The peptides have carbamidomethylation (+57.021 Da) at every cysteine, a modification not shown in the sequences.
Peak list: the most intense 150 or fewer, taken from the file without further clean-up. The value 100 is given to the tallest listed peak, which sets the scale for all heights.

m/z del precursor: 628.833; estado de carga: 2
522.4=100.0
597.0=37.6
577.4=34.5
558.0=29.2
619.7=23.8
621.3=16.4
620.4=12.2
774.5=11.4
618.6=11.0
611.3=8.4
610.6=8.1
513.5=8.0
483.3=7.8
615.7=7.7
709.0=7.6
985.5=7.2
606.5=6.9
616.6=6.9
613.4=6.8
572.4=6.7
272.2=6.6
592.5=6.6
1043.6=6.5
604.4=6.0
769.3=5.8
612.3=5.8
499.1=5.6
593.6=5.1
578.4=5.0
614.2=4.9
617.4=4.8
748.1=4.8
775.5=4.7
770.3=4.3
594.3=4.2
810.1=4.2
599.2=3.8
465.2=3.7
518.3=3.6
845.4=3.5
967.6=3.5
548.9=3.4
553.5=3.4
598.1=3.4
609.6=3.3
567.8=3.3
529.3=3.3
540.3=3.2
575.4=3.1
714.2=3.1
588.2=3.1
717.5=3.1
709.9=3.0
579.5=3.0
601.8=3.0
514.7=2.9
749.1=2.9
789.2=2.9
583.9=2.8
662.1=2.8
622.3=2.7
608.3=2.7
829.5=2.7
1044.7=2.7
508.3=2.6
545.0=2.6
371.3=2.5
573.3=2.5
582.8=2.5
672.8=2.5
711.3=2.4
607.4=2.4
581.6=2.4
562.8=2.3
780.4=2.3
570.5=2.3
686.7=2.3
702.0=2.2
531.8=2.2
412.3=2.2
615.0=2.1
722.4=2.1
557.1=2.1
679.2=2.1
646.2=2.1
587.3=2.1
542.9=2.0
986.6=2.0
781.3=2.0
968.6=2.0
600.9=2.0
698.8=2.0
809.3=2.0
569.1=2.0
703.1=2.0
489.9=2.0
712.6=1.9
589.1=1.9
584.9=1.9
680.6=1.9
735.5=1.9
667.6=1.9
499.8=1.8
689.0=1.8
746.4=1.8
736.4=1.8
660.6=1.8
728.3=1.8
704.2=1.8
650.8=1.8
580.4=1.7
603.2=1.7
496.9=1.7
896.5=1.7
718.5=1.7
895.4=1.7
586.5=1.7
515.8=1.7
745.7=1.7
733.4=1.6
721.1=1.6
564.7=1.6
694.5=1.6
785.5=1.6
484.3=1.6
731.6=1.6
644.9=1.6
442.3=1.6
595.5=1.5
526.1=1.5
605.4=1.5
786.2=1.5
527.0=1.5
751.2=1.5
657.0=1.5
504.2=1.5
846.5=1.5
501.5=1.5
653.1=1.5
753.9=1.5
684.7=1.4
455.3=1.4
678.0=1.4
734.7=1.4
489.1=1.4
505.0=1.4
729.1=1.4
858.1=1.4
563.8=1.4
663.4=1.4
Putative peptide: AAAPTAGSTGTVPR (prob. 0.99)
Monoisotopic mass: 1255.6521 Da
Intensity explained: 35%
Bonds covered: 8 of 13
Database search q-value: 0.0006
Protein match: non-specific serine/threonine protein kinase (CHLRE_09g412750v5, A0A2K3DFR1)
Neutral mass: 1255.651 Da
Peak annotations:
272.2 → y(2)
371.3 → y(3)
412.3 → b(5)
483.3 → b(6)
484.3 → b(6) isotope
513.5 → y(11)-H2O 2+
522.4 → y(11) 2+
529.3 → y(5)
540.3 → b(7)
558.0 → y(12) 2+
613.4 → y(6)-NH3
619.7 → parent-H2O 2+
717.5 → y(7)
718.5 → y(7) isotope
774.5 → y(8)
775.5 → y(8) isotope
845.4 → y(9)
846.5 → y(9) isotope
967.6 → b(12)-H2O
968.6 → b(12)-H2O isotope
985.5 → b(12)
986.6 → b(12) isotope
1043.6 → y(11)
1044.7 → y(11) isotope

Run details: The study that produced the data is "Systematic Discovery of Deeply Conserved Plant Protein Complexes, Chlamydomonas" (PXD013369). The sample was prepared from Chlamydomonas reinhardtii. The sample: run type: fraction series; strain: UTEX 2337 (cell wall-less); material: whole cells; extract: nuclear extract (CelLytic PN kit); method: size exclusion fractionation (BioSep-SEC-s4000), Orbitrap Fusion; fraction: 27. Protein digestion was performed with trypsin. Fragment masses are of low resolution, good to about 0.5 m/z.